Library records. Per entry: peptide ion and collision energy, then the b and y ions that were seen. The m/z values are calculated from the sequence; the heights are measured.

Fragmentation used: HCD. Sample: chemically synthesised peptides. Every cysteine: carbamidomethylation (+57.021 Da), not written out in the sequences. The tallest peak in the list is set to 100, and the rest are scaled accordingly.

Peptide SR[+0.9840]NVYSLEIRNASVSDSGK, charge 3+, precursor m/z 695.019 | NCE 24
204.1343   1 y2 | 245.1244   18 b2 | 291.1663   4 y3 | 359.1674   7 b3 | 458.2358   9 b4 | 493.2253   2 y5 | 510.7571   4 y10²⁺ | 567.2991   6 y11²⁺ |
592.2937   1 y6 | 621.2991   1 b5 | 631.8204   6 y12²⁺ | 679.3257   4 y7 | 688.3624   8 y13²⁺ | 731.8784   40 y14²⁺ | 813.4101   100 y15²⁺ | 862.9443   26 y16²⁺ |
864.4058   1 y9 | 919.9658   96 y17²⁺

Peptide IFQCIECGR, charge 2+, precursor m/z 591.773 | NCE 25
175.1190   31 y1 | 261.1598   38 b2 | 389.2183   9 b3 | 392.1711   12 y3 | 461.6971   47 y7²⁺ | 521.2137   34 y4 | 535.2313   31 y8²⁺ | 634.2977   19 y5 |
794.3284   100 y6 | 922.3870   91 y7 | 1069.4553   12 y8

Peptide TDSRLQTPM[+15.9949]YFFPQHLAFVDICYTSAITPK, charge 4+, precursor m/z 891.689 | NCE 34
147.1128   23 y1 | 244.1656   100 y2 | 345.2133   76 y3 | 458.2973   10 y4 | 520.7577   13 y9²⁺ | 523.7504   16 b9²⁺ | 529.3344   16 y5 | 573.2991   8 b5 |
605.2820   18 b10²⁺ | 616.3665   48 y6 | 684.3474   11 y12²⁺ | 701.3577   35 b6 | 717.4141   65 y7 | 802.4053   57 b7 | 880.4775   73 y8 | 933.4356   25 b15²⁺ |
989.9777   23 b16²⁺ | 1025.4962   54 b17²⁺ | 1040.5081   66 y9 | 1046.4935   19 b9 | 1087.5472   8 y27³⁺ | 1099.0304   36 b18²⁺ | 1148.5646   13 b19²⁺ | 1153.5922   21 y10 |
1206.0781   75 b20²⁺ | 1209.5569   14 b10 | 1262.6201   14 b21²⁺ | 1268.6191   14 y11 | 1342.6354   8 b22²⁺ | 1356.6252   16 b11 | 1367.6875   9 y12 | 1503.6937   25 b12 |
1585.7931   10 y14

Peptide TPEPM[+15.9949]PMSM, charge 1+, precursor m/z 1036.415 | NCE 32
199.1077   11 b2 | 237.0903   5 y2 | 328.1503   14 b3 | 368.1308   4 y3 | 425.2031   7 b4 | 465.1836   100 y4 | 572.2385   33 b5 | 612.2190   4 y5 |
709.2718   50 y6 | 800.3317   5 b7 | 838.3143   3 y7 | 887.3638   2 b8 | 935.3671   4 y8

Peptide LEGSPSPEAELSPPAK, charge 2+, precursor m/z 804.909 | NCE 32
147.1128   5 y1 | 218.1499   2 y2 | 243.1339   54 b2 | 300.1554   20 b3 | 315.2027   11 y3 | 387.1874   15 b4 | 412.2554   100 y4 | 484.2402   2 b5 |
499.2875   24 y5 | 519.7769   56 y10²⁺ | 563.2930   5 y11²⁺ | 571.2722   3 b6 | 611.8193   27 y12²⁺ | 655.3353   4 y13²⁺ | 741.4141   11 y7 | 797.3676   1 b8 |
812.4512   15 y8 | 868.4047   1 b9 | 941.4938   5 y9 | 1038.5466   52 y10 | 1125.5786   12 y11 | 1197.5634   1 b12 | 1222.6313   54 y12 | 1309.6635   3 y13 |
1366.6849   13 y14 | 1495.7275   1 y15

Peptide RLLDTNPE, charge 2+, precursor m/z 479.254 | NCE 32
148.0604   1 y1 | 245.1132   100 y2 | 270.1924   2 b2 | 383.2765   5 b3 | 498.3035   23 b4 | 599.3511   13 b5 | 713.3940   79 b6

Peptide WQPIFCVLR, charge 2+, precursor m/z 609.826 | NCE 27
315.1452   27 b2 | 452.7573   21 y7²⁺ | 547.3021   2 y4 | 694.3705   8 y5 | 807.4545   2 y6 | 904.5073   100 y7

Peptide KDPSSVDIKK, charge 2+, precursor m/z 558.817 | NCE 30
147.1128   19 y1 | 244.1292   32 b2 | 275.2078   6 y2 | 388.2918   17 y3 | 437.2556   27 y8²⁺ | 494.7691   7 y9²⁺ | 729.3414   14 b7 | 776.4512   5 y7 |
842.4254   13 b8 | 873.5040   100 y8 | 970.5204   15 b9 | 988.5309   34 y9

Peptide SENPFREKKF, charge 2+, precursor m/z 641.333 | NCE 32
166.0863   8 y1 | 217.0819   72 b2 | 294.1812   41 y2 | 331.1248   14 b3 | 422.2762   8 y3 | 476.2742   25 y7²⁺ | 533.2957   39 y8²⁺ | 551.3188   5 y4 |
558.7935   68 b9²⁺ | 597.8170   5 y9²⁺ | 707.4199   8 y5 | 731.3471   12 b6 | 854.4883   10 y6 | 860.3897   16 b7 | 951.5411   89 y7 | 988.4847   100 b8 |
1065.5840   32 y8

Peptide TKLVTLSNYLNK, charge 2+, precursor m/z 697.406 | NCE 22
147.1128   10 y1 | 230.1499   100 b2 | 261.1557   26 y2 | 343.2340   47 b3 | 374.2398   9 y3 | 442.3024   66 b4 | 537.3031   7 y4 | 543.3501   17 b5 |
582.8348   3 y10²⁺ | 624.3533   2 b11²⁺ | 646.8823   15 y11²⁺ | 651.3461   13 y5 | 656.4341   30 b6 | 738.3781   53 y6 | 743.4662   9 b7 | 851.4622   28 y7 |
857.5091   3 b8 | 952.5098   91 y8 | 1020.5724   5 b9 | 1051.5782   59 y9 | 1133.6565   12 b10 | 1164.6624   90 y10 | 1247.6995   7 b11

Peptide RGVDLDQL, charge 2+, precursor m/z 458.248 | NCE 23
132.1019   41 y1 | 260.1605   11 y2 | 271.1583   4 b5²⁺ | 313.1983   8 b3 | 328.6718   31 b6²⁺ | 375.1874   3 y3 | 392.7010   8 b7²⁺ | 428.2252   34 b4 |
541.3093   66 b5 | 656.3362   100 b6 | 784.3948   83 b7

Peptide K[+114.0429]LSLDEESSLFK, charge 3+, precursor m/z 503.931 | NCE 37
147.1128   54 y1 | 204.1363   3 y3²⁺ | 294.1812   100 y2 | 356.2292   39 b2 | 407.2653   22 y3 | 443.2613   67 b3 | 494.2973   34 y4 | 556.3453   17 b4 |
581.3293   97 y5 | 671.3723   30 b5 | 710.3719   43 y6 | 800.4149   18 b6 | 839.4146   19 y7 | 954.4415   18 y8